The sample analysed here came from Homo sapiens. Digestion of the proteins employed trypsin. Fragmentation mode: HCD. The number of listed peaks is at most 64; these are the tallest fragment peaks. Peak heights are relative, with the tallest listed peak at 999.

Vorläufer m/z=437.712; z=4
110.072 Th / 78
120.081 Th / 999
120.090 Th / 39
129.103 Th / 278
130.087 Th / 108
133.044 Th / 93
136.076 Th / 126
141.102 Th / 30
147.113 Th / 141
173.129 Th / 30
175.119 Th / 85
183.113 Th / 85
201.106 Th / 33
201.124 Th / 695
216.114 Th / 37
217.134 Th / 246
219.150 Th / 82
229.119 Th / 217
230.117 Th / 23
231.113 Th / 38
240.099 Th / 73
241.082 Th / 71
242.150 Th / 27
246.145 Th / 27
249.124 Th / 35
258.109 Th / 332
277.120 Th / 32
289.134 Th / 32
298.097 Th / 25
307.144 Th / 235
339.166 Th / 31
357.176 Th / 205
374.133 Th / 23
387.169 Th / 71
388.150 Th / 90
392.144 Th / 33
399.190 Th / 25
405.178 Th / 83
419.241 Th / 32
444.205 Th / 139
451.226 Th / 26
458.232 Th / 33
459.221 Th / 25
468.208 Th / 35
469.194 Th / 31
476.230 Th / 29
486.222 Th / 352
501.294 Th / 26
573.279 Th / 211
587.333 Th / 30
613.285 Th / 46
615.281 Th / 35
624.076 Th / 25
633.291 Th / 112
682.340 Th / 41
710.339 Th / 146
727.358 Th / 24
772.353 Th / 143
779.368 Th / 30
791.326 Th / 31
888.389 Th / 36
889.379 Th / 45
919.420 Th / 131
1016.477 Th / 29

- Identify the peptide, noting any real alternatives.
  DLQEFVPFGRDHC[Carbamidomethyl]K - 99%

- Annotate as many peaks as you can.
  m/z 110.072: imm H
m/z 120.081: imm F
m/z 129.103: y1-18
m/z 130.087: y1-17
m/z 133.044: imm C(cam)
m/z 147.113: y1
m/z 201.124: a2
m/z 229.119: b2
m/z 240.099: internal QE-18
m/z 242.150: internal LQ
m/z 249.124: internal EF-28
m/z 258.109: internal QE
m/z 277.120: internal EF
m/z 289.134: y2-18
m/z 298.097: internal HC[Carbamidomethyl]
m/z 307.144: y2
m/z 339.166: b3-18
m/z 357.176: b3
m/z 387.169: internal QEF-18
m/z 405.178: internal QEF
m/z 444.205: y3
m/z 468.208: b4-18
m/z 469.194: b4-17
m/z 486.222: b4
m/z 573.279: internal PFGRD
m/z 615.281: b5-18
m/z 633.291: b5
m/z 710.339: internal PFGRDH
m/z 772.353: y6
m/z 919.420: y7
m/z 1016.477: y8

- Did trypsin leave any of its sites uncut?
  The number of missed sites is 1: after R10.

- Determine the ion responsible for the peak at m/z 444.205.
  m/z 444.205 = y3; the last 3 residues (HCK), charge 1+.

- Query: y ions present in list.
  y1, y2, y3, y6, y7 and y8.